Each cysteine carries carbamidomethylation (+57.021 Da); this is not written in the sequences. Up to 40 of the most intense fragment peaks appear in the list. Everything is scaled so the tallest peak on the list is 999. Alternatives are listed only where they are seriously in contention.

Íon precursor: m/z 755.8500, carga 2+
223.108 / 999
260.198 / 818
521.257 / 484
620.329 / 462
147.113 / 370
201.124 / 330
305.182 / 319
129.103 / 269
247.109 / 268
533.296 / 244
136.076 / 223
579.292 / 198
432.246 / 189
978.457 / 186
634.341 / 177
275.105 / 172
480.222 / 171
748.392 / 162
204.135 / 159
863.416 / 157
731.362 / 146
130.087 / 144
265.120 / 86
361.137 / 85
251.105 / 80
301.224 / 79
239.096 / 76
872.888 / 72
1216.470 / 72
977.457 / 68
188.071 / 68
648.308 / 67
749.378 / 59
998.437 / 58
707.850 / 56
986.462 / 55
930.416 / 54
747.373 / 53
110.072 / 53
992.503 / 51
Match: (+43.01)-DYVLNDNTTGDLK (prob. 90%)
Elemental formula: C63H99N17O26; Calculated monoisotopic mass: 1509.6947 Da; Share of listed intensity explained: 41%; Source protein: Ubiquitin carboxyl-terminal hydrolase 44 (USP44, Q9H0E7); Position in protein: 84-96; Organism: Homo sapiens; Precursor neutral mass: 1509.685 Da; Order not shown by the fragments: D1-L4, G10-D11
Peaks accounted for:
223.108 / 999 unassigned
260.198 / 818 y(2)
521.257 / 484 unassigned
620.329 / 462 unassigned
147.113 / 370 y(1)
201.124 / 330 unassigned
305.182 / 319 unassigned
129.103 / 269 y(1)-H2O
247.109 / 268 unassigned
533.296 / 244 y(5)
136.076 / 223 Y immonium
579.292 / 198 unassigned
432.246 / 189 y(4)
978.457 / 186 unassigned
634.341 / 177 y(6)
275.105 / 172 unassigned
480.222 / 171 y(9)-H2O^2
748.392 / 162 y(7)
204.135 / 159 unassigned
863.416 / 157 y(8)
731.362 / 146 y(7)-NH3
130.087 / 144 y(1)-NH3
265.120 / 86 unassigned
361.137 / 85 unassigned
251.105 / 80 unassigned
301.224 / 79 unassigned
239.096 / 76 unassigned
872.888 / 72 unassigned
1216.470 / 72 unassigned
977.457 / 68 y(9)
188.071 / 68 unassigned
648.308 / 67 b(5)
749.378 / 59 unassigned
998.437 / 58 unassigned
707.850 / 56 unassigned
986.462 / 55 unassigned
930.416 / 54 unassigned
747.373 / 53 unassigned
110.072 / 53 unassigned
992.503 / 51 unassigned

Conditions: The sample under study is from Homo sapiens. Fragmentation was done with HCD.